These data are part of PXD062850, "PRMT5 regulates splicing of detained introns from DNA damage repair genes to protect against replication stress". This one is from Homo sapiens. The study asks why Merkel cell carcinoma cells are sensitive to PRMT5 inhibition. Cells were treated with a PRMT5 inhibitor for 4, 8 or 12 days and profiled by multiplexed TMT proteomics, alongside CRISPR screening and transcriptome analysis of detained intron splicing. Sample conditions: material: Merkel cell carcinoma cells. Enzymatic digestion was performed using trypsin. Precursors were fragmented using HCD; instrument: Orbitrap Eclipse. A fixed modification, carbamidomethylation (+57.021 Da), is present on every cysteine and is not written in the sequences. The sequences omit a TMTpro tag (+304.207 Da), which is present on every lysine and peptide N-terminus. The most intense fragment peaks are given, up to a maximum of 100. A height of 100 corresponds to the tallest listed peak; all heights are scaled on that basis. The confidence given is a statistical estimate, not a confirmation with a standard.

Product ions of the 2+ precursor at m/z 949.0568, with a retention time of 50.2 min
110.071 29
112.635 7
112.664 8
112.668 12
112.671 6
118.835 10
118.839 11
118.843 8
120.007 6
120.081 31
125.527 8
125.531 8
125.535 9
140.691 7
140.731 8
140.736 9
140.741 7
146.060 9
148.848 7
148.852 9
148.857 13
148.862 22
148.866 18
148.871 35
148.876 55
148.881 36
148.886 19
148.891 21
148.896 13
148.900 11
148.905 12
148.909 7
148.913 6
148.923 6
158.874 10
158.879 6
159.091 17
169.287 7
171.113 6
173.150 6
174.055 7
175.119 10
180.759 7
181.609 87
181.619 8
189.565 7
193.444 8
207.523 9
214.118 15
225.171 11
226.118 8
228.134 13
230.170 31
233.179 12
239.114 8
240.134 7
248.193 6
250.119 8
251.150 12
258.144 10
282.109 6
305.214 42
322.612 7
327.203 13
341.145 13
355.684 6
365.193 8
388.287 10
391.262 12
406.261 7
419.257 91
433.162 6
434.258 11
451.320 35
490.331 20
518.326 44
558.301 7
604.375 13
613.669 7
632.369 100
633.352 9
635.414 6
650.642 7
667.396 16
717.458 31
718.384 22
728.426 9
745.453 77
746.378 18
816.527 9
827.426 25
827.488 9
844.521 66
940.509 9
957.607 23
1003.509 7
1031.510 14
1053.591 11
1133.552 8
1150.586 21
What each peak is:
- whole tag, 305.214
- int. VNL, 327.203
- a1, 391.262
- b1, 419.257
- y1, 451.320
- a2, 490.331
- b2, 518.326
- a3, 604.375
- b3, 632.369
- y3, 667.396
- a4, 717.458
- b4-NH3, 728.426
- b4, 745.453
- a5, 816.527
- y4, 827.426
- b5-NH3, 827.488
- b5, 844.521
- y5, 940.509
- b6, 957.607
- y6, 1053.591
Candidate sequences:
1. NVNLVLLCSEK | 99%
Modifications: only the fixed ones
Monoisotopic mass: 1896.1000 Da
Mass error: -0.5 ppm
Matched intensity: 39%
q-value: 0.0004
Taxon: Homo sapiens
Measured neutral mass: 1896.099 Da